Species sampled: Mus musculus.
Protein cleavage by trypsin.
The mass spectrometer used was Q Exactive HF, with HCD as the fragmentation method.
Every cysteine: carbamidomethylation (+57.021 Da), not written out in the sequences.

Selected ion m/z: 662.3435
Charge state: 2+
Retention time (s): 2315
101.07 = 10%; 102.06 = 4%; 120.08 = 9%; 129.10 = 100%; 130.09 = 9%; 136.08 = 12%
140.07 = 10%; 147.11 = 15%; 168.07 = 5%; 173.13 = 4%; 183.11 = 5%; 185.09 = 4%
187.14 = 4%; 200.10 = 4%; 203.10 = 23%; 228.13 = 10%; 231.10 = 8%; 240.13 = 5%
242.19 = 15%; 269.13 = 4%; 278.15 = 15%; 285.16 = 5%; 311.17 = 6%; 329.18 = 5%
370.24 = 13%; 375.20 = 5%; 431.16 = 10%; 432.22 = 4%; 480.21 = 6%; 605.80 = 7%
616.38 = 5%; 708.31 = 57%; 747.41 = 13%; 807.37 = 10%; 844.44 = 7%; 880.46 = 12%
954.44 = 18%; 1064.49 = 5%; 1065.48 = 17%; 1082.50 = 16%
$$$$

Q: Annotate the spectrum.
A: 147.11 y1 +K, 278.15 y2 +M, 480.21 y4 +SD, 708.31 y6 +PM, 807.37 y7 +V, 954.44 y8 +F, 1082.50 y9 +Q, 605.80 y10 2+ +K, 242.19 b2 +IK, 370.24 b3 +Q, 616.38 b5 +FV, 129.10 y1-H2O, 130.09 y1-NH3, 1064.49 y9-H2O, 1065.48 y9-NH3, 375.20 int. QFV, 431.16 int. PMSD, 101.07 immonium Q, 120.08 immonium F

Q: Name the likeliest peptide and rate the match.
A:
1. IKQFVPMSDMK - 0.99